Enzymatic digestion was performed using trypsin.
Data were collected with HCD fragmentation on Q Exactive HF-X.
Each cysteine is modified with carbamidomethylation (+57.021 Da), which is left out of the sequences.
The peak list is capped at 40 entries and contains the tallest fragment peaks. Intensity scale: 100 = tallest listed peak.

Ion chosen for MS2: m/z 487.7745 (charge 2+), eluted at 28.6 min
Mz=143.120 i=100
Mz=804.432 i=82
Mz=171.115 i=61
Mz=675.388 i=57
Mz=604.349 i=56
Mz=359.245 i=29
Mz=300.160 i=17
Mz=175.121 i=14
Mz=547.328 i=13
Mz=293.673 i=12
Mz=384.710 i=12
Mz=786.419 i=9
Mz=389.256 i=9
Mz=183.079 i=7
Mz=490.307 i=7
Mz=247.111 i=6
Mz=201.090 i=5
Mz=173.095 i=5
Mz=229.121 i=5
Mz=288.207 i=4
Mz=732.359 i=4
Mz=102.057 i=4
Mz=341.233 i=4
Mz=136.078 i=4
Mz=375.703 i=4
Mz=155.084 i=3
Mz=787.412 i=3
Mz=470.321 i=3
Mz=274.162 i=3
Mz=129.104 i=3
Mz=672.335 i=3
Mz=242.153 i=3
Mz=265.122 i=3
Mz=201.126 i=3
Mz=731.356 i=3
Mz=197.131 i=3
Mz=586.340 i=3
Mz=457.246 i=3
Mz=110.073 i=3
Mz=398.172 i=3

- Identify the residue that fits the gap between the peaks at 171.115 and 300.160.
  For a gap of 129.045, the match is glutamate (E), with residue mass 129.043.

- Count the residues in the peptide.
  10 residues in total.

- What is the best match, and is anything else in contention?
  AVEAGGTTIR [near certain, 99%]

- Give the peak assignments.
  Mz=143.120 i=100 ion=a2
Mz=804.432 i=82 ion=y8
Mz=171.115 i=61 ion=b2
Mz=675.388 i=57 ion=y7
Mz=604.349 i=56 ion=y6
Mz=359.245 i=29 ion=unknown
Mz=300.160 i=17 ion=b3
Mz=175.121 i=14 ion=y1
Mz=547.328 i=13 ion=y5
Mz=293.673 i=12 ion=y6-H2O 2+
Mz=384.710 i=12 ion=unknown
Mz=786.419 i=9 ion=y8-H2O
Mz=389.256 i=9 ion=y3
Mz=183.079 i=7 ion=EA-H2O internal
Mz=490.307 i=7 ion=y4
Mz=247.111 i=6 ion=unknown
Mz=201.090 i=5 ion=EA internal
Mz=173.095 i=5 ion=EA-CO internal
Mz=229.121 i=5 ion=VE internal
Mz=288.207 i=4 ion=y2
Mz=732.359 i=4 ion=unknown
Mz=102.057 i=4 ion=immonium E
Mz=341.233 i=4 ion=unknown
Mz=136.078 i=4 ion=unknown
Mz=375.703 i=4 ion=unknown
Mz=155.084 i=3 ion=unknown
Mz=787.412 i=3 ion=y8-NH3
Mz=470.321 i=3 ion=unknown
Mz=274.162 i=3 ion=unknown
Mz=129.104 i=3 ion=unknown
Mz=672.335 i=3 ion=unknown
Mz=242.153 i=3 ion=unknown
Mz=265.122 i=3 ion=unknown
Mz=201.126 i=3 ion=VE-CO internal
Mz=731.356 i=3 ion=unknown
Mz=197.131 i=3 ion=unknown
Mz=586.340 i=3 ion=y6-H2O
Mz=457.246 i=3 ion=unknown
Mz=110.073 i=3 ion=unknown
Mz=398.172 i=3 ion=unknown

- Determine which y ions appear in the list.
  y1, y2, y3, y4, y5, y6, y7 and y8.

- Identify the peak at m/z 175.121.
  m/z 175.121 is labelled y1, which refers to the last residue (R), charge 1+.